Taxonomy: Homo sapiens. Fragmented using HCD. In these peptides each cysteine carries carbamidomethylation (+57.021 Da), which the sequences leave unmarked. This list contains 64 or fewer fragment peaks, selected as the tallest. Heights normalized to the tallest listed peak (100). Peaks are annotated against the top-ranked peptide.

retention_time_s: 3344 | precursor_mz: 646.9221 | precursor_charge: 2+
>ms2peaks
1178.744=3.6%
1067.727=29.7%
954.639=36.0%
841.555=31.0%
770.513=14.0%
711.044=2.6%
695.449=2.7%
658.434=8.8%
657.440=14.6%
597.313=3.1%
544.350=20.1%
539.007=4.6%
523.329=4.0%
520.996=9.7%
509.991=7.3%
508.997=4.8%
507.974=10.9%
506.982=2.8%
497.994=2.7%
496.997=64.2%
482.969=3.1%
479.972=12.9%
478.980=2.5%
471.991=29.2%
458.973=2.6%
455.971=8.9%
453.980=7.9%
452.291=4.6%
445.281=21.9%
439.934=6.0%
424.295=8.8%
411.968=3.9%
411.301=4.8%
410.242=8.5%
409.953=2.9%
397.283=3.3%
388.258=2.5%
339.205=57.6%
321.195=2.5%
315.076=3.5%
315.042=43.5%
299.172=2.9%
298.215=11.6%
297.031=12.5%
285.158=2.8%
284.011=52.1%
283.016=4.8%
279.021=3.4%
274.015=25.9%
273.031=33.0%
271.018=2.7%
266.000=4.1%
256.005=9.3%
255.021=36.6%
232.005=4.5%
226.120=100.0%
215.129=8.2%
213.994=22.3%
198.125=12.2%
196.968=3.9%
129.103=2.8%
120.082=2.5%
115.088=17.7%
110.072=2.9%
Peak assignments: 388.258 is y3 +QLK; 445.281 is y4 +G; 544.350 is y5 +V; 657.440 is y6 +I; 770.513 is y7 +I; 841.555 is y8 +A; 954.639 is y9 +I; 1067.727 is y10 +L; 226.120 is b2 +PQ; 339.205 is b3 +L; 452.291 is b4 +I; 523.329 is b5 +A; 129.103 is y1-H2O; 1178.744 is y11-NH3; 321.195 is b3-H2O; 198.125 is a2; 424.295 is a4; 285.158 is internal VGQ; 298.215 is internal LIA; 299.172 is internal GQL; 397.283 is internal AIIV; 411.301 is internal LIAI
Peptide call: PQLIAIIVGQLK (prob. 99%)
Precursor mass error: +5.3 ppm
Matched intensity: 44%
Taxon: Homo sapiens
Precursor neutral mass: 1291.830 Da